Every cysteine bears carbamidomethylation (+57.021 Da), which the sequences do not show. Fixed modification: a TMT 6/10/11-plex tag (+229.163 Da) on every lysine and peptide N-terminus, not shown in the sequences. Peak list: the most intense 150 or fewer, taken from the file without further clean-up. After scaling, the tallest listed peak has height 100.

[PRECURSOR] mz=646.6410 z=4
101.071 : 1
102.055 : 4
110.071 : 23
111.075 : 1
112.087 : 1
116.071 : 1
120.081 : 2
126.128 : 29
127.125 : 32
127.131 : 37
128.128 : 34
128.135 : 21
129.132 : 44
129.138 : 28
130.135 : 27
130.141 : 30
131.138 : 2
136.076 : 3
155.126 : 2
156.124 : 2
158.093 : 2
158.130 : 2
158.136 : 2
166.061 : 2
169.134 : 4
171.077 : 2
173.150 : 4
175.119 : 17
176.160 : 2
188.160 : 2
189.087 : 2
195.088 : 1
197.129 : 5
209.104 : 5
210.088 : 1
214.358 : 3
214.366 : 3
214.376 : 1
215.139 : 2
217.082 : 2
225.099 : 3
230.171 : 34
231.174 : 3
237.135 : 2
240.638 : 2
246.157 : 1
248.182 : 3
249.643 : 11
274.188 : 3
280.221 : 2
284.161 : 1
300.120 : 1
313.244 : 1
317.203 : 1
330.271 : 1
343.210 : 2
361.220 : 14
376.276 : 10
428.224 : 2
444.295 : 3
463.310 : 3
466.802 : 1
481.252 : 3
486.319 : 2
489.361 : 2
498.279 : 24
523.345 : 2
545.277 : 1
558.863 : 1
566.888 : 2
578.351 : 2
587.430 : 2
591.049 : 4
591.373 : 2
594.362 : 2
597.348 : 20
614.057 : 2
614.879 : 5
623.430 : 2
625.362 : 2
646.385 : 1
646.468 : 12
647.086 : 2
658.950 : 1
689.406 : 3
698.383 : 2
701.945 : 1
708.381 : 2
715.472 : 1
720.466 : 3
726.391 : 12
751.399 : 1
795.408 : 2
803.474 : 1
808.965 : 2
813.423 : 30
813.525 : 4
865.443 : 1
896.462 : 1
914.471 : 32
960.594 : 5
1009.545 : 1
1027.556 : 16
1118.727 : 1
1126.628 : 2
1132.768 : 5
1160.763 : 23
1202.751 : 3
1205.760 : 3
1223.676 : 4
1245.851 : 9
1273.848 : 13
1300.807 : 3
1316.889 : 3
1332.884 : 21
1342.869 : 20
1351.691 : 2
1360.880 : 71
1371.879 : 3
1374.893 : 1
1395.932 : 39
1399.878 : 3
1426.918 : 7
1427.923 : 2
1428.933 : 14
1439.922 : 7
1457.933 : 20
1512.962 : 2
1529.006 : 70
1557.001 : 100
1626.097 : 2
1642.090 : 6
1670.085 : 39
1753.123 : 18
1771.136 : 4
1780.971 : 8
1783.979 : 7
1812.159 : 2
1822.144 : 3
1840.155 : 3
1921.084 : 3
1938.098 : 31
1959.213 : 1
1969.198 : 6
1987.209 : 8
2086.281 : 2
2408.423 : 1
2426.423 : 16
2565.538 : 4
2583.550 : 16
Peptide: SKKELSPVLTSEVHSVR (secure)
PTMs: only the fixed ones; Elemental formula: C106[13C]12H202N27[15N]3O33; Calculated mass: 2582.5364 Da; Explained intensity: 78%; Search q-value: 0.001; From protein: Integrator complex subunit 13 (INTS13, Q9NVM9); Location: 222-238; Order not fixed by the main ion series: K2-E4
Labelled peaks: imm. E at 102.055 | imm. H at 110.071 | imm. H iso1 at 111.075 | imm. R-NH3 at 112.087 | reporter ion at 126.128 | reporter ion at 127.125 | reporter ion at 127.131 | reporter ion at 128.128 | reporter ion at 128.135 | reporter ion at 129.132 | reporter ion at 129.138 | reporter ion at 130.135 | reporter ion at 130.141 | reporter ion at 131.138 | y1-NH3 at 158.093 | PV-CO internal at 169.134 | TS-H2O internal at 171.077 | y1 at 175.119 | TS internal at 189.087 | PV internal at 197.129 | LT internal at 215.139 | SE internal at 217.082 | HS internal at 225.099 | intact tag at 230.171 | intact tag iso1 at 231.174 | VH internal at 237.135 | y4-H2O^2 at 240.638 | y4^2 at 249.643 | y2 at 274.188 | SPV internal at 284.161 | b1 at 317.203 | y3-H2O at 343.210 | y3 at 361.220 | y4-NH3 at 481.252 | y4 at 498.279 | b10^3 at 591.049 | y5 at 597.348 | y6-H2O at 708.381 | b7-H2O^2 at 720.466 | y6 at 726.391 | y7-H2O at 795.408 | y7 at 813.423 | y8-H2O at 896.462 | y8 at 914.471 | y9-H2O at 1009.545 | y9 at 1027.556 | y10 at 1126.628 | a4 at 1132.768 | b4 at 1160.763 | y11 at 1223.676 | a5 at 1245.851 | b5 at 1273.848 | a6 at 1332.884 | b6-H2O at 1342.869 | b6 at 1360.880 | b7-H2O at 1439.922 | b7 at 1457.933 | a8 at 1529.006 | b8 at 1557.001 | a9 at 1642.090 | b9 at 1670.085 | b10-H2O at 1753.123 | b10 at 1771.136 | b11-H2O at 1840.155 | a12 at 1959.213 | b12-H2O at 1969.198 | b12 at 1987.209 | b13 at 2086.281 | precursor at 2583.550

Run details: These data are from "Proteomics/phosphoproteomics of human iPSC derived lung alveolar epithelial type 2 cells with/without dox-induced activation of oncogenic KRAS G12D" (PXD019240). Sample from Homo sapiens. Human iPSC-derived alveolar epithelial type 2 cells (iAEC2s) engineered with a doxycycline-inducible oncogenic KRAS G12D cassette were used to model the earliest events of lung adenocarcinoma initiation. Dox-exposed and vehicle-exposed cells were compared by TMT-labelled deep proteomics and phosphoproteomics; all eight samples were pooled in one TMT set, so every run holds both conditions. The sample: strain: iPSC line with NKX2-1 GFP and SFTPC tdTomato reporters; material: iPSC-derived alveolar epithelial type 2 cells; genotype: doxycycline-inducible KRAS G12D in AAVS1; extract: whole proteome; tmt mix: doxycycline vs vehicle. Protease for the digest: trypsin. The spectra were recorded on Q Exactive HF-X. Processing: isotope clusters collapsed and converted to charge 1; other peaks left as measured.